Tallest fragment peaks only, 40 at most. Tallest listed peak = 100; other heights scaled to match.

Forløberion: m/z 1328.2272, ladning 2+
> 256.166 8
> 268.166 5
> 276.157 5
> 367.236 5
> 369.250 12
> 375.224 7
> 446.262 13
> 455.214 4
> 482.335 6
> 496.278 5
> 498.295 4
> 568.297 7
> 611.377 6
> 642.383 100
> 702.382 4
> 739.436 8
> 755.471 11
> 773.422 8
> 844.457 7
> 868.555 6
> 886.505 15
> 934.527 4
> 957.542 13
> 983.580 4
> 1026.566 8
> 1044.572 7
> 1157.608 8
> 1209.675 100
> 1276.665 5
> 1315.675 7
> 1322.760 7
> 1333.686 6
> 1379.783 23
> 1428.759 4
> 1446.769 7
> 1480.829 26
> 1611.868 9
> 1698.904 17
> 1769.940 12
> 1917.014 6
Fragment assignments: 276.157 (y2); 375.224 (y3); 446.262 (y4); 642.383 (y6); 755.471 (y7); 868.555 (y8); 983.580 (y9); 1209.675 (y11); 1322.760 (y12); 1379.783 (y13); 1480.829 (y14); 1611.868 (y15); 1698.904 (y16); 1769.940 (y17); 1917.014 (y18); 256.166 (b3); 369.250 (b4); 482.335 (b5); 611.377 (b6); 739.436 (b7); 886.505 (b8); 957.542 (b9); 1044.572 (b10); 1276.665 (b12); 1333.686 (b13); 1446.769 (b14); 1026.566 (b10-H2O); 1157.608 (b11-H2O); 1315.675 (b13-H2O); 1428.759 (b14-H2O); 268.166 (int GIP); 367.236 (int PVAV); 455.214 (int IPED); 496.278 (int PVAVE); 568.297 (int PEDII)
Shortlist:
1) AIALLEQFASMTGIPEDIIPVAVEK 99%
Modifications: none
Elemental formula: C121H199N27O37S
Calculated monoisotopic mass: 2654.4241 Da
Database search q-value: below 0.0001
Source protein: Carboxylesterase 1F (Ces1f, Q91WU0)
Position in protein: 376-400
Species: Mus musculus
Neutral mass: 2654.440 Da

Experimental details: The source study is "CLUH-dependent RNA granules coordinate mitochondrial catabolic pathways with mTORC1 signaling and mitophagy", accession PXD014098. Sample: Mus musculus. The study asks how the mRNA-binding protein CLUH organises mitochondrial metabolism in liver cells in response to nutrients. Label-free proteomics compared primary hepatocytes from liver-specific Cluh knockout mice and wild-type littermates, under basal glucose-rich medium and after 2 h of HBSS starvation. Experimental condition: material: primary hepatocytes; genotype: liver-specific Cluh knockout. Proteins were proteolysed with trypsin. The measurements used Q Exactive as the mass spectrometer and HCD for fragmentation.